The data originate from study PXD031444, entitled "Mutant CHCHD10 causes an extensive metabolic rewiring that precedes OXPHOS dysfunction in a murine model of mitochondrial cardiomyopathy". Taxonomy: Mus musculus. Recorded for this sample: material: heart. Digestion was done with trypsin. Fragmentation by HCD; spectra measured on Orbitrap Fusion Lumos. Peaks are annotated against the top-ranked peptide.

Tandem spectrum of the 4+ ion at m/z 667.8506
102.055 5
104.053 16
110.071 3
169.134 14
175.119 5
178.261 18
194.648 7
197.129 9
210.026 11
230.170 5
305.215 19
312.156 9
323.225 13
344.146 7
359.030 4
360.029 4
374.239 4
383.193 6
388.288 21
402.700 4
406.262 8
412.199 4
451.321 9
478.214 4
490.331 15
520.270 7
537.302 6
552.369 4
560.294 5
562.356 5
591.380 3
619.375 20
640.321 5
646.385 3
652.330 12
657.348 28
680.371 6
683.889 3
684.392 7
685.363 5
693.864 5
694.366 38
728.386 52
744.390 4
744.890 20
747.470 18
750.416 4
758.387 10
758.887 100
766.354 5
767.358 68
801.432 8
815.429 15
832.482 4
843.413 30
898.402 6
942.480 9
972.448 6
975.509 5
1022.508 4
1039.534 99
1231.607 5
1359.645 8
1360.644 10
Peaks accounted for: {"758.887": "b8(2+)", "1039.534": "y9", "767.358": "b4", "728.386": "y6", "694.366": "b7(2+)", "843.413": "y7", "657.348": "y5", "619.375": "int(GK[TMTpro]E)", "305.215": "whole tag", "104.053": "imm. M", "815.429": "b9(2+)", "490.331": "int(GK[TMTpro])", "169.134": "int(PV-CO)", "652.330": "b3", "942.480": "y8", "312.156": "int(PVD)", "197.129": "int(PV)", "406.262": "b1", "520.270": "y9(2+)", "383.193": "int(PVDA)", "537.302": "b2", "898.402": "b5", "175.119": "y1", "102.055": "imm. E", "640.321": "y5-NH3", "562.356": "int(K[TMTpro]E)", "685.363": "b7-H2O(2+)", "560.294": "y4", "412.199": "int(PWQ)", "750.416": "int(MGK[TMTpro]E)", "1022.508": "y9-NH3"}
Sequence: [TMTpro]-TMDDMGK[TMTpro]EIPVDAPWQAR
Estimated confidence: 0.99
Other possibilities: n/a
Modified residues: a TMTpro tag on the N-terminus and a TMTpro tag on K7
Elemental formula: C104[13C]14H188N26[15N]4O35S2
Mass error: +3.3 ppm
Bonds covered: 14 of 17
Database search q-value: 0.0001
Protein: Amine oxidase [flavin-containing] A (Maoa, Q64133)
Species: Mus musculus
Neutral mass: 2667.373 Da